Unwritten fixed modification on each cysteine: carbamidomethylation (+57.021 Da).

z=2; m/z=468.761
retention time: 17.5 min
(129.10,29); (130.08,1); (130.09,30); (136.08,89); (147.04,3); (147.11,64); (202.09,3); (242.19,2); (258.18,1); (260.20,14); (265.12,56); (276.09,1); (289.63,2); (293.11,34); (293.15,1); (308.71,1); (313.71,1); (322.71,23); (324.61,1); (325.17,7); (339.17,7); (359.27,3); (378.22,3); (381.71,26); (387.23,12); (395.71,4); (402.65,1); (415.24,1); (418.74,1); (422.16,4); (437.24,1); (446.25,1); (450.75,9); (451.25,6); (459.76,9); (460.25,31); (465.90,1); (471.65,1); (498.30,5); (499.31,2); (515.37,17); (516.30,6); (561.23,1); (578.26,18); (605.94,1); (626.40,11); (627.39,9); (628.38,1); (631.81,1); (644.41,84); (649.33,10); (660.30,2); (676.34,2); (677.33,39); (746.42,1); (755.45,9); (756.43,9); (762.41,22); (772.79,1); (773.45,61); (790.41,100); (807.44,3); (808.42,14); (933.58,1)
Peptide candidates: {"YEERVLK": "high"}
Modified residues: none | Molecular formula: C42H69N11O13 | Calculated monoisotopic mass: 935.5076 Da | Bond coverage: 6 of 6 | Measured neutral mass: 935.507 Da | Order not shown by the fragments: none
Peak assignments: [(129.10, "y1-H2O"), (130.09, "y1-NH3"), (136.08, "Y immonium"), (147.11, "y1"), (242.19, "y2-H2O"), (258.18, "y4²⁺"), (260.20, "y2"), (265.12, "a2"), (289.63, "b4²⁺"), (293.11, "b2"), (322.71, "y5²⁺"), (339.17, "b5²⁺"), (359.27, "y3"), (378.22, "y6-H2O²⁺"), (387.23, "y6²⁺"), (395.71, "b6²⁺"), (422.16, "b3"), (459.76, "p-H2O²⁺"), (460.25, "p-NH3²⁺"), (515.37, "y4"), (561.23, "b4-NH3"), (578.26, "b4"), (626.40, "y5-H2O"), (644.41, "y5"), (649.33, "a5"), (660.30, "b5-NH3"), (677.33, "b5"), (755.45, "y6-H2O"), (756.43, "y6-NH3"), (762.41, "a6"), (773.45, "y6"), (790.41, "b6")]

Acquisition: Conditions of this sample: run type: standard. Acquired with HCD fragmentation. Material: synthetic peptides.